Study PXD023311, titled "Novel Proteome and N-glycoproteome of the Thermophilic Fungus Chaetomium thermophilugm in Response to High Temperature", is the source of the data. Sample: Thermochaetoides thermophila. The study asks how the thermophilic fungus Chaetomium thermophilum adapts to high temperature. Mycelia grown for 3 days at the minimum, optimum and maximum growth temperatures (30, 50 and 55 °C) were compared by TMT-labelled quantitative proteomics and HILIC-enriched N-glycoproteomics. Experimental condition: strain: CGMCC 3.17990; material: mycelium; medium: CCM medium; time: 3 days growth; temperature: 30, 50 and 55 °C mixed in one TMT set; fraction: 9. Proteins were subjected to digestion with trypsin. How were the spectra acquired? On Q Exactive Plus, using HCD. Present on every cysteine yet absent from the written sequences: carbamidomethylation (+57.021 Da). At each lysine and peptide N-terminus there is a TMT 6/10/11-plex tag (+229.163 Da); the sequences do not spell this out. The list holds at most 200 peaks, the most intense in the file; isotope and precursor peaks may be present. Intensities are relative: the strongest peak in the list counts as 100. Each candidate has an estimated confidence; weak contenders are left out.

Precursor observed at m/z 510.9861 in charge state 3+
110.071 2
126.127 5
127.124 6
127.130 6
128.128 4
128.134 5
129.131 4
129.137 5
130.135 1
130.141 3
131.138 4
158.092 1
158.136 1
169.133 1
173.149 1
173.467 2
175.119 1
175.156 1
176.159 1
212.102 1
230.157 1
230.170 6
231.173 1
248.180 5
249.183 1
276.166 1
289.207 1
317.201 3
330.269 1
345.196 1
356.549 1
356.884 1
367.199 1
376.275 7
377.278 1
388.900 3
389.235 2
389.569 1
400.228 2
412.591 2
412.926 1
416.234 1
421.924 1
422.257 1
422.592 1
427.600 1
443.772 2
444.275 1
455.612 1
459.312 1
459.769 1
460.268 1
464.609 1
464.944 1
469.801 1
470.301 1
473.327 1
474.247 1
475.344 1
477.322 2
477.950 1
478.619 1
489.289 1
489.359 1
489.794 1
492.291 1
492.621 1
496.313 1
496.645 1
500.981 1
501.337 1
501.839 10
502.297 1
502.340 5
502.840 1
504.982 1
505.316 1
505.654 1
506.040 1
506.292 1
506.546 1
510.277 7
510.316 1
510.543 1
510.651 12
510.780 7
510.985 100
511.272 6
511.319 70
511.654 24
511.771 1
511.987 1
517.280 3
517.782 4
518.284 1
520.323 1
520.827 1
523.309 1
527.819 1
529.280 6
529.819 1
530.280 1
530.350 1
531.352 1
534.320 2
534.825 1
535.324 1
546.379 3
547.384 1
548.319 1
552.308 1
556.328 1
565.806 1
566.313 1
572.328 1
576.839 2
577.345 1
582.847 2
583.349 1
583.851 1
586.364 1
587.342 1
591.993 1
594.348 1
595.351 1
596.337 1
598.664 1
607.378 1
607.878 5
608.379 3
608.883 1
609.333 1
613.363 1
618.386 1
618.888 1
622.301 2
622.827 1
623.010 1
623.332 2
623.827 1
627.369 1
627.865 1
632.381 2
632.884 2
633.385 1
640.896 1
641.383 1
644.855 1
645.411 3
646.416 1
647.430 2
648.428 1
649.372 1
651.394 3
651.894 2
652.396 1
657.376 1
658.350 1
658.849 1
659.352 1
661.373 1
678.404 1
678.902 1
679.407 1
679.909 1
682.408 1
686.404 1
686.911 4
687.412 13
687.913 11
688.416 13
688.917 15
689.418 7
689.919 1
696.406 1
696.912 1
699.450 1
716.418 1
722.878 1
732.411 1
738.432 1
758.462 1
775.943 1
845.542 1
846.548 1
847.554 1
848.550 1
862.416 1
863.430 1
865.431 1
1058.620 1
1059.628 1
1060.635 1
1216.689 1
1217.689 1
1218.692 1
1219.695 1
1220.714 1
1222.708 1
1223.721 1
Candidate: SPDKPATK
Reliability: firm
Formula: C60[13C]12H122N13[15N]3O19; Calculated monoisotopic mass: 1529.9386 Da; Error: -1.4 ppm; Explained intensity: 57%; Protein: ABC transporter domain-containing protein (CTHT_0043490, G0S8U8); Protein's organism: Chaetomium thermophilum; Measured neutral mass: 1529.936 Da
Assigned peaks:
126.127: reporter ion
127.124: reporter ion
127.130: reporter ion
128.128: reporter ion
128.134: reporter ion
129.131: reporter ion
129.137: reporter ion
130.135: reporter ion
130.141: reporter ion
131.138: reporter ion
230.157: y2-H2O^2
230.170: cleaved tag
231.173: cleaved tag 13C
289.207: a1
317.201: b1
376.275: y1
377.278: y1 13C
443.772: b4^2
444.275: b4^2 13C
459.312: y2-H2O
477.322: y2
501.839: y5^2
502.340: y5^2 13C
502.840: y5^2 13C2
504.982: prec-H2O^3
505.316: prec-H2O^3 13C
505.654: prec-H2O^3 13C2
510.985: prec^3
511.319: prec^3 13C
511.654: prec^3 13C2
511.987: prec^3 13C3
527.819: b6^2
529.280: b3
530.280: b3 13C
530.350: y3-H2O
531.352: y3-H2O 13C
607.878: y7^2
608.379: y7^2 13C
608.883: y7^2 13C2
641.383: int DKPA
645.411: y4
646.416: y4 13C
738.432: int PDKPA